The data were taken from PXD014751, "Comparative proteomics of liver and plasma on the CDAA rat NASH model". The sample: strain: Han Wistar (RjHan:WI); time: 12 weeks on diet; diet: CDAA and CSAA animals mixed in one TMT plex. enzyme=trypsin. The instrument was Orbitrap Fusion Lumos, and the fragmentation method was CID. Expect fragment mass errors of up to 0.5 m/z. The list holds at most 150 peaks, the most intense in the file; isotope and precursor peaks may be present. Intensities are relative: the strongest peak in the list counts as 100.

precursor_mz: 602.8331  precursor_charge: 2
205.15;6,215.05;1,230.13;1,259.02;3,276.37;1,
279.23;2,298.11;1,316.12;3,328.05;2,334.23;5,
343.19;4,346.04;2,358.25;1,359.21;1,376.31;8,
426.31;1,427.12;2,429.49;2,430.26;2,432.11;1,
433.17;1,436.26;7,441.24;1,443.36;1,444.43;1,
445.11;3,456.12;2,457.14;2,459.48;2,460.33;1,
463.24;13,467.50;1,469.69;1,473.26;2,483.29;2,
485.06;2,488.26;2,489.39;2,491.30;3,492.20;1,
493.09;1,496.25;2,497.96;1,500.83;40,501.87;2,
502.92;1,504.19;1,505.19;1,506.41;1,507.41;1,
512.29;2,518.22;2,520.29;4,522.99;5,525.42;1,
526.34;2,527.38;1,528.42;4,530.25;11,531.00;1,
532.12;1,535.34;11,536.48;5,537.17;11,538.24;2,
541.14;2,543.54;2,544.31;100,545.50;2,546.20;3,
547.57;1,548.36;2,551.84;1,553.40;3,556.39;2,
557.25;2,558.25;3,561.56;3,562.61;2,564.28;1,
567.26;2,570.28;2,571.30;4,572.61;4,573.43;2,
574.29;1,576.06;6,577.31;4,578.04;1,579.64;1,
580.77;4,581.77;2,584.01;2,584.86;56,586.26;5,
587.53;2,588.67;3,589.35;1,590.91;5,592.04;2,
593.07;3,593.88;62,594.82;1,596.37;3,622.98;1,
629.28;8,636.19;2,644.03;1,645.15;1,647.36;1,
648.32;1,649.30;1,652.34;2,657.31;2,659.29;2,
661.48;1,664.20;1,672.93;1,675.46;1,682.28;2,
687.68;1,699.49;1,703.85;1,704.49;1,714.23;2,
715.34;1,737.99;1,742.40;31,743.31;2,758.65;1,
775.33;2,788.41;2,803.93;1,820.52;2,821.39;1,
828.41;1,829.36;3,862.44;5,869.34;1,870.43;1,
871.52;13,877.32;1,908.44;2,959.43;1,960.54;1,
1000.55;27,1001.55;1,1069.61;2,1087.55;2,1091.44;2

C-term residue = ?
V, valine.

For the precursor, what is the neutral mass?
Multiplying (m/z − 1.00728) by 2 gives a neutral mass of 1203.652 Da.

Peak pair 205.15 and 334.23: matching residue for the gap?
Gap of 129.08 observed, consistent with residue mass 129.04 for glutamate (E).

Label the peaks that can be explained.
205.15 y2 | 316.12 y3-H2O | 334.23 y3 | 343.19 b1 | 445.11 y4-H2O | 463.24 y4 | 530.25 a4 | 593.88 parent-H2O++ | 742.40 b6 | 743.31 b6 13C | 775.33 y8 | 862.44 y9 | 871.52 b7 | 1000.55 b8 | 1001.55 b8 13C | 1069.61 b9-H2O

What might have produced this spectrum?
(tmt)-ISAGAIEESV - 0.99

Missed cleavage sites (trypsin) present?
None.

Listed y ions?
y2, y3, y4, y8 and y9.

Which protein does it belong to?
Acyl-CoA synthetase short-chain family member 3, mitochondrial (Acss3, A0A0G2K047), residues 562 to 571.

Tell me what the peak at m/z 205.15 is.
m/z 205.15, ion y2, the last 2 residues (SV), charge 1+.